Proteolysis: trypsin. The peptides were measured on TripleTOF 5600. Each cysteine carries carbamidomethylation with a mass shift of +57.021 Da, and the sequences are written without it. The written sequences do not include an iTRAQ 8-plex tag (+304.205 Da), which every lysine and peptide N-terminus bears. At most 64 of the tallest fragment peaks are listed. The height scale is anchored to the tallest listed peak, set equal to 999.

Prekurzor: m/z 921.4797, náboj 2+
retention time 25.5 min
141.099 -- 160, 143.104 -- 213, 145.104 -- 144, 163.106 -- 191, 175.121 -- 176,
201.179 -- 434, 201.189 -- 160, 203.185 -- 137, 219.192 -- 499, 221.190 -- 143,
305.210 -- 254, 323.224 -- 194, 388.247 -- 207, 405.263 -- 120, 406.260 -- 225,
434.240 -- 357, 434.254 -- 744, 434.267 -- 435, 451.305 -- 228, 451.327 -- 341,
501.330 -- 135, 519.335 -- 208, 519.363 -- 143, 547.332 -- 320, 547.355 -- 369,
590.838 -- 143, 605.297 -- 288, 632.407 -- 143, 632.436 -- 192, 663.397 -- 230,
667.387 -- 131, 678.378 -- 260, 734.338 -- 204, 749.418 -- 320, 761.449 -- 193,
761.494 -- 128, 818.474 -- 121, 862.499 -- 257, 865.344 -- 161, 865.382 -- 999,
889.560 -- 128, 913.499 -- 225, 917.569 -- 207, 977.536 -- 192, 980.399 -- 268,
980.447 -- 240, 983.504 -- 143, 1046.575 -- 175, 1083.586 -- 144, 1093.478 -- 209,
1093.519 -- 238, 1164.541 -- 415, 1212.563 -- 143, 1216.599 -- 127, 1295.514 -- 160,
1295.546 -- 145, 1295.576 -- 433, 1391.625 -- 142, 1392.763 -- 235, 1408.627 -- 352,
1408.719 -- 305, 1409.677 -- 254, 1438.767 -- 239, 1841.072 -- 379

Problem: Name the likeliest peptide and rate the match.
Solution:
- EIMALDMENTAGSR 99%

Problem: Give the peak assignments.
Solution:
  175.121 y1
  305.210 tag ion
  406.260 a1
  434.254 b1
  519.335 a2
  547.332 b2
  605.297 y6
  678.378 b3
  734.338 y7
  749.418 b4
  862.499 b5
  865.382 y8
  977.536 b6
  980.399 y9
  1093.478 y10
  1164.541 y11
  1295.576 y12
  1391.625 y13-NH3

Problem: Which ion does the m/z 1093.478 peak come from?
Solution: Assignment for m/z 1093.478: y10, i.e. the last 10 residues (LDMENTAGSR), charge 1+.

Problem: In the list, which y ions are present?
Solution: y1, y6, y7, y8, y9, y10, y11 and y12.